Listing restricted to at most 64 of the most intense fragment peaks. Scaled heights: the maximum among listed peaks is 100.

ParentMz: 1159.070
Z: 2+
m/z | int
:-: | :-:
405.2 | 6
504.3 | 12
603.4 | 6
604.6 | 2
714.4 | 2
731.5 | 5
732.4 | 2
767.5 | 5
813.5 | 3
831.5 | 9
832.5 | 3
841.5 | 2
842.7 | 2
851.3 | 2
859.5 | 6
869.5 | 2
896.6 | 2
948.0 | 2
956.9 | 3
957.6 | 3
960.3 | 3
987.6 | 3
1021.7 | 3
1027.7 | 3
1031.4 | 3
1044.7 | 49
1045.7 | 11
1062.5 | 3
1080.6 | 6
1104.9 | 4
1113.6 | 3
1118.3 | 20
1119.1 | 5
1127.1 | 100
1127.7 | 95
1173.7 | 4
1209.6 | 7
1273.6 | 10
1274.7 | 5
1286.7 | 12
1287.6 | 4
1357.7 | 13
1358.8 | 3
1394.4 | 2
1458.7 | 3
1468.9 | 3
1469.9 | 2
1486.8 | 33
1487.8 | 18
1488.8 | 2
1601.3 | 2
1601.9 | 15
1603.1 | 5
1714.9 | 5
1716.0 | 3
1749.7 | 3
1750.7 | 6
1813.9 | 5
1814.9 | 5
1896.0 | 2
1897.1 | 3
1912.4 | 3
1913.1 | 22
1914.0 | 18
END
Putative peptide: M(ox)KEPTLDEALEGQQQVTVER [0.99]
Modifications: oxidation on M1
Chemical formula: C96H161N27O37S
Theoretical neutral mass: 2316.1267 Da
Explained intensity: 50%
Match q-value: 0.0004
Taxon: Bacillus subtilis
Measured neutral mass: 2316.125 Da
Peaks accounted for: 1044.7 y9; 1486.8 y13; 1913.1 y17; 1914.0 y17 13C; 1487.8 y13 13C; 1601.9 y14; 1357.7 y12; 1286.7 y11; 504.3 y4; 1045.7 y9 13C; 1273.6 b11; 831.5 b7; 859.5 y7; 405.2 b3; 731.5 y6; 1274.7 b11 13C; 1813.9 b16; 1814.9 b16 13C; 1603.1 y14 13C; 1287.6 y11 13C; 1173.7 y10; 1358.8 y12 13C; 832.5 b7 13C; 1468.9 y13-H2O; 1897.1 b17-H2O; 1458.7 b13; 1021.7 y18++; 813.5 b7-H2O; 987.6 y8; 714.4 y6-NH3; 841.5 y7-H2O; 1896.0 y17-NH3; 948.0 y17-H2O++; 732.4 y6 13C

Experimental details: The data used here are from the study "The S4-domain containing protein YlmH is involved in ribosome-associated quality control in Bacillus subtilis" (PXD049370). The origin of the sample is Bacillus subtilis subsp. subtilis str. 168. Sample details: strain: 168; material: cells; medium: LB; extract: anti-FLAG affinity pull-down, in-gel tryptic digest. Proteolytic enzyme: trypsin. Recorded on Q Exactive Plus. MS2 resolution: low (0.5 m/z tolerance).